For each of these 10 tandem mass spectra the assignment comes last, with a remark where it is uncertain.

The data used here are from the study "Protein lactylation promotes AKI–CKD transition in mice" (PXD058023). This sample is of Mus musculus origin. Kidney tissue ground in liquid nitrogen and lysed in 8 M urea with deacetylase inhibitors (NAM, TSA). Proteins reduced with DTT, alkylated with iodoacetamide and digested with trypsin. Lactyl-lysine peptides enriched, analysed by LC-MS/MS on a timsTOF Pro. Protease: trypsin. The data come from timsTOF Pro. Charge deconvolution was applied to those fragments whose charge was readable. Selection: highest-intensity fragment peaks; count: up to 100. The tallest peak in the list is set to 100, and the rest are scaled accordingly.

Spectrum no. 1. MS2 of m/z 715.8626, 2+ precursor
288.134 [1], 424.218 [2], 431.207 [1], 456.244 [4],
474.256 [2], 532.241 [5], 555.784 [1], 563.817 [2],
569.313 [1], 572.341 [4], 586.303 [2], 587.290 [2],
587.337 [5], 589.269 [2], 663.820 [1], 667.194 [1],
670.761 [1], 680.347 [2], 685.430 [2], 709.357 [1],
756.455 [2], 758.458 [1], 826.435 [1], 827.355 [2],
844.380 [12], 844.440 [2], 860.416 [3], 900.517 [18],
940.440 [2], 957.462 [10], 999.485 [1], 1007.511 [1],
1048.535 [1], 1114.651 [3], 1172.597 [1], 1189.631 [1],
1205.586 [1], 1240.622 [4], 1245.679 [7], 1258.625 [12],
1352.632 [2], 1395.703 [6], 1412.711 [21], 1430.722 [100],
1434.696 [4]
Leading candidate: ATSK(+86.04)IQEYYNK
Probability: 90%
Calculated mass: 1429.7089 Da | Taxon: Mus musculus | Order not shown by the fragments: Q6-E7, Y9-K11
Fragment ions: y3 (424.218); b4-18 (456.244); b4 (474.256); y8^2+ (586.303); y4 (587.290); b5 (587.337); y10^2+ (680.347); b7-18 (826.435); y6-17 (827.355); y6 (844.380); b7 (844.440); y7-17 (940.440); y7 (957.462); b8 (1007.511); y9-18 (1240.622); y9 (1258.625); parent (1430.722)

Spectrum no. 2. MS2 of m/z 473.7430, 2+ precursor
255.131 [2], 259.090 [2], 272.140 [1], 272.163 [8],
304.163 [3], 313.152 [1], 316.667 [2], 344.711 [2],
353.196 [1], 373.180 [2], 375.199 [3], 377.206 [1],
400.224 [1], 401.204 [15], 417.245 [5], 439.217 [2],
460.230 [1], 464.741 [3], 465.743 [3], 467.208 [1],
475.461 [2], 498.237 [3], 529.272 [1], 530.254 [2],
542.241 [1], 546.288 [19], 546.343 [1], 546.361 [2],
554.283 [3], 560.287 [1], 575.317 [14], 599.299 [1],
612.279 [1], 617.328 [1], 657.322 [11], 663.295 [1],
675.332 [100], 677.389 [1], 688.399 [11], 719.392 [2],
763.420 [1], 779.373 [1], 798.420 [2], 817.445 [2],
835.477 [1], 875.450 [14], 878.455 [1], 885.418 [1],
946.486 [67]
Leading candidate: AK(+72.02)EELER
Probability: 75%
Fragment ions: b2-17 (255.131); b2 (272.163); y2 (304.163); y3-17 (400.224); b3 (401.204); y3 (417.245); parent-18^2+ (464.741); b4 (530.254); y4 (546.288); y5-18 (657.322); y5 (675.332); y6 (875.450); parent (946.486)

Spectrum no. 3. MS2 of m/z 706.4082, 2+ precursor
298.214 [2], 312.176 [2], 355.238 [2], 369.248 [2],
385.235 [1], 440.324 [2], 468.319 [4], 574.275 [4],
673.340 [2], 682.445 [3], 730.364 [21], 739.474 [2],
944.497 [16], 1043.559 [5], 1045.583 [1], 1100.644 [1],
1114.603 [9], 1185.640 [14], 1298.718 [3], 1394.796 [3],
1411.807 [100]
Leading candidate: LIAAVK(+86.04)GVFDHR
Probability: 90%
Calculated mass: 1410.7983 Da | Taxon: Mus musculus | Order not shown by the fragments: F9-D10, H11-R12
Fragment ions: b3 (298.214); y2 (312.176); b4 (369.248); a5 (440.324); b5 (468.319); y4 (574.275); y5 (673.340); b6 (682.445); y6 (730.364); b7 (739.474); y7 (944.497); y8 (1043.559); b10 (1100.644); y9 (1114.603); y10 (1185.640); y11 (1298.718); parent (1411.807)

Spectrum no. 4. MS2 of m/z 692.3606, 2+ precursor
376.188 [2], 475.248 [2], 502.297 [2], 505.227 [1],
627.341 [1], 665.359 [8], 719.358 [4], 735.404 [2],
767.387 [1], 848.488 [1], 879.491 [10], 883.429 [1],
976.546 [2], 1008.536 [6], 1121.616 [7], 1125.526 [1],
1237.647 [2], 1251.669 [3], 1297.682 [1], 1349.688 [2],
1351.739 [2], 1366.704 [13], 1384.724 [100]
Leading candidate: FDLEK(+86.04)YNQLK
Probability: 90%
Calculated mass: 1382.7082 Da | Taxon: Mus musculus | Order not shown by the fragments: F1-D2, N7-K10
Fragment ions: b3 (376.188); y4 (502.297); b4 (505.227); y5 (665.359); b5 (719.358); y6 (879.491); y7 (1008.536); y8 (1121.616)

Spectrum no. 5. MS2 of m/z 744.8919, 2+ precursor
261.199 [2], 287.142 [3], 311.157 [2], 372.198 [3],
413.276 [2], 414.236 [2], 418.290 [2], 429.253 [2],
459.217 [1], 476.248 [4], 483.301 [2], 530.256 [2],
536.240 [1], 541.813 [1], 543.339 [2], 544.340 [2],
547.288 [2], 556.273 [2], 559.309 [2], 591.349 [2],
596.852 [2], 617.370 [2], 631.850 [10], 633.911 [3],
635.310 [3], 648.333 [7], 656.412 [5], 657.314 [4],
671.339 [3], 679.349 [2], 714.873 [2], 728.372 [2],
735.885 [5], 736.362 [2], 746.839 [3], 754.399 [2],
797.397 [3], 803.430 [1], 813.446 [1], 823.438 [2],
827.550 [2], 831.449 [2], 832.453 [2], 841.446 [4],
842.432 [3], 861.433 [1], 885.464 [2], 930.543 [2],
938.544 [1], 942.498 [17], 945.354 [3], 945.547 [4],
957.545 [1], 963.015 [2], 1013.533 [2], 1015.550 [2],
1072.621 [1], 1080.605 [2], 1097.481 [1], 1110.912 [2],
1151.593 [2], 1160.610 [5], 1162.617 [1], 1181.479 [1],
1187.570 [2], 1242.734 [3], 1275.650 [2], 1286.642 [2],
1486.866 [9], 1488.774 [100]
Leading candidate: K(+86.04)NFATSLYSMIK
Probability: 40%
Fragment ions: b3-17 (459.217); b3 (476.248); b4-17 (530.256); b4 (547.288); b5 (648.333); parent-18^2+ (735.885); y7-18 (823.438); y7 (841.446); y8 (942.498); y9 (1013.533); y10 (1160.610); parent (1488.774)

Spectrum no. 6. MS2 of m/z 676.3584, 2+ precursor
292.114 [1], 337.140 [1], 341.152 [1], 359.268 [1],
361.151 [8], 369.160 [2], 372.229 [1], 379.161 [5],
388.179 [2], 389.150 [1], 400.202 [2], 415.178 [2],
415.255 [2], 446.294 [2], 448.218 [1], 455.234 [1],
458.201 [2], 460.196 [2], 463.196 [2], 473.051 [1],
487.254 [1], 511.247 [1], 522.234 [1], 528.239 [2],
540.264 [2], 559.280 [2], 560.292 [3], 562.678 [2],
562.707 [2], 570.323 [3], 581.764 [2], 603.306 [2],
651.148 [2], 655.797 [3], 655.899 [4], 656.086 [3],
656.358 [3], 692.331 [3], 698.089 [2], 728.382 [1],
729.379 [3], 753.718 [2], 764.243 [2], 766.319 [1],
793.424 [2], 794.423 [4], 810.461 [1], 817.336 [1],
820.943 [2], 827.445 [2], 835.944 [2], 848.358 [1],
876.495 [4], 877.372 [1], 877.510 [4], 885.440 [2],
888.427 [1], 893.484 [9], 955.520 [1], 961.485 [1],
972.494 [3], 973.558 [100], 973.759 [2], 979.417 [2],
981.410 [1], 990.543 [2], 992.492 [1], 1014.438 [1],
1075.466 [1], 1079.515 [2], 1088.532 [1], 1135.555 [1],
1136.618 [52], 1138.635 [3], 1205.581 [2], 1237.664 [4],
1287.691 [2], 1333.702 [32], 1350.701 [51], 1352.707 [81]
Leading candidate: NTYPSEK(+86.04)SLVK
Probability: 85%
Calculated mass: 1350.7031 Da | Taxon: Mus musculus | Order not shown by the fragments: S5-K7, L9-V10
Fragment ions: y3 (359.268); b3-18 (361.151); b3 (379.161); internal K(+86.04)SL (415.255); y4 (446.294); b4-18 (458.201); y9-17^2+ (560.292); b10^2+ (603.306); internal PSEK(+86.04)SL (728.382); y7 (876.495); b7-18 (888.427); y8 (973.558); b9-18 (1088.532); y9 (1136.618); b10 (1205.581); y10 (1237.664)

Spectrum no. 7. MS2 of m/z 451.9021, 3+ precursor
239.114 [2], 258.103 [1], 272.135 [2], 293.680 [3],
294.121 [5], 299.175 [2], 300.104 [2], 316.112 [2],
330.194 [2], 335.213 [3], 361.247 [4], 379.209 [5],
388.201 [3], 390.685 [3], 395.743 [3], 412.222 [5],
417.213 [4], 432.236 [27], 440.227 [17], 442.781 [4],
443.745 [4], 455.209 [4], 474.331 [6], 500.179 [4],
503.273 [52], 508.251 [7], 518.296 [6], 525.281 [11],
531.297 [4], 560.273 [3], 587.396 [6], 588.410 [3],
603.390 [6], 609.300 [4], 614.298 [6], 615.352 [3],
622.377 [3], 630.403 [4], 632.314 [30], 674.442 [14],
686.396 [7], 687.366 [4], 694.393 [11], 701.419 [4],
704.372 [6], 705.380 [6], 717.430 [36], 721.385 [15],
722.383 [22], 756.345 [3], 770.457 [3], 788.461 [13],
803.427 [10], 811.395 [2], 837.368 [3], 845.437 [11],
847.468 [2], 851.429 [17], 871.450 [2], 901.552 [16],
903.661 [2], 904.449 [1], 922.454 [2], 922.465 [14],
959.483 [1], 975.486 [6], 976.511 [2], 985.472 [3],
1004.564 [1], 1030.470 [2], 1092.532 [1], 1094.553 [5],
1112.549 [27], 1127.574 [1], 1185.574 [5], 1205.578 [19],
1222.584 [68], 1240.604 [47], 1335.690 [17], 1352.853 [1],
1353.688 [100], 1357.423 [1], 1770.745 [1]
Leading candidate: LQHEK(+86.04)EAAWR
Probability: 90%
Calculated mass: 1352.6837 Da | Taxon: Mus musculus | Order not shown by the fragments: A8-R10
Fragment ions: b3 (379.209); b6-18^2+ (417.213); y3 (432.236); y4 (503.273); b4 (508.251); internal QHEK(+86.04) (609.300); y5 (632.314); a5 (694.393); b5-18 (704.372); b5 (722.383); b6 (851.429); b7-18 (904.449); b7 (922.465); y7 (975.486); y8 (1112.549); y9 (1240.604); parent (1353.688)

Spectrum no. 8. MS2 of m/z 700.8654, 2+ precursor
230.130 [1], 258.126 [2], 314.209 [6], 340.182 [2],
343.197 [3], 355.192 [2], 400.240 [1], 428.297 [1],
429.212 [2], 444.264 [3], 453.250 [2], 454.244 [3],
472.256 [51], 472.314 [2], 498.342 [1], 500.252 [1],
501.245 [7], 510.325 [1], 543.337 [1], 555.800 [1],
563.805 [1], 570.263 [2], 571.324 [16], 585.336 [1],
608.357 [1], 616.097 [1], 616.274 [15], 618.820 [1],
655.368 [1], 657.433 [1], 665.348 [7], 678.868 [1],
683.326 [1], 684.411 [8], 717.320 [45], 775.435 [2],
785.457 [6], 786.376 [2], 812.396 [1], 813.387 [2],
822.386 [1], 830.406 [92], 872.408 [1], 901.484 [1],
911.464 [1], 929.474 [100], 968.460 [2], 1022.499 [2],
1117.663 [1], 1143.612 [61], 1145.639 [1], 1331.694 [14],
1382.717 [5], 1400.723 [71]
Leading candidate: AWK(+86.04)VLTDYYR
Probability: 90%
Calculated mass: 1399.7136 Da | Order not shown by the fragments: Y8-R10
Fragment ions: a2 (230.130); b2 (258.126); internal K(+86.04)V (314.209); a3 (444.264); b3-18 (454.244); b3 (472.256); y3 (501.245); b4 (571.324); y4 (616.274); y9^2+ (665.348); b5 (684.411); y5 (717.320); b6 (785.457); y6-18 (812.396); y6-17 (813.387); y6 (830.406); y7-18 (911.464); y7 (929.474); y8 (1143.612); parent (1400.723)

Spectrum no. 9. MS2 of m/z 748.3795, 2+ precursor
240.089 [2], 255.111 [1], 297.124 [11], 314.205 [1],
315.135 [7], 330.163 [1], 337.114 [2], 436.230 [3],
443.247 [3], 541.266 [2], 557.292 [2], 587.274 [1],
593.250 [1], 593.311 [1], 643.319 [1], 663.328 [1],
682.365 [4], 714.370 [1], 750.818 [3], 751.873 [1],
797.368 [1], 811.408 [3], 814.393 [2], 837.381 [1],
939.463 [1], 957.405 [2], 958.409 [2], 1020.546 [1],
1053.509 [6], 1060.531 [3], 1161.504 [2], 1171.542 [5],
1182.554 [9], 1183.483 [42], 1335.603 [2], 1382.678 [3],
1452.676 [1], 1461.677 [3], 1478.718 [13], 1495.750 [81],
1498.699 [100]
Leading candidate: LK(+72.02)ENQEFVNFR
Probability: 35%
Fragment ions: b2 (314.205); y3 (436.230); b3 (443.247); b4 (557.292); y5 (682.365); b6-17 (797.368); y6 (811.408); b6 (814.393); y7 (939.463); y8 (1053.509); b8 (1060.531); y9 (1182.554); y10 (1382.678); parent (1495.750)

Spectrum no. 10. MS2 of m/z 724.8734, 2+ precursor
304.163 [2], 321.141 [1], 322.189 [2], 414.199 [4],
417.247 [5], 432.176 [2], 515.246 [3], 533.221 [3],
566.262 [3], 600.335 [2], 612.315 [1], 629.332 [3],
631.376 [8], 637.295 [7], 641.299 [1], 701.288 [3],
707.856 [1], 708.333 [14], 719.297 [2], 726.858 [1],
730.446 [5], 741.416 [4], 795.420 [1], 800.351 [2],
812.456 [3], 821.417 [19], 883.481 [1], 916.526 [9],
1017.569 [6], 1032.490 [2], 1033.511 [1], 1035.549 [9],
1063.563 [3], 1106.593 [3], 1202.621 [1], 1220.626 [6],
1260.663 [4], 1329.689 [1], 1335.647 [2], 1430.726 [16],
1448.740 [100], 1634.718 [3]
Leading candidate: IDNAK(+86.04)LAAEDFR
Probability: 90%
Calculated mass: 1447.7307 Da | Taxon: Mus musculus | Order not shown by the fragments: E9-D10, F11-R12
Fragment ions: y2 (322.189); b4 (414.199); internal DNAK(+86.04) (515.246); y4 (566.262); y5 (637.295); y6 (708.333); b6 (741.416); b7-17 (795.420); b7 (812.456); y7 (821.417); b8 (883.481); y8 (1035.549); y9 (1106.593); y10-18 (1202.621); y10 (1220.626); y11 (1335.647); parent (1448.740)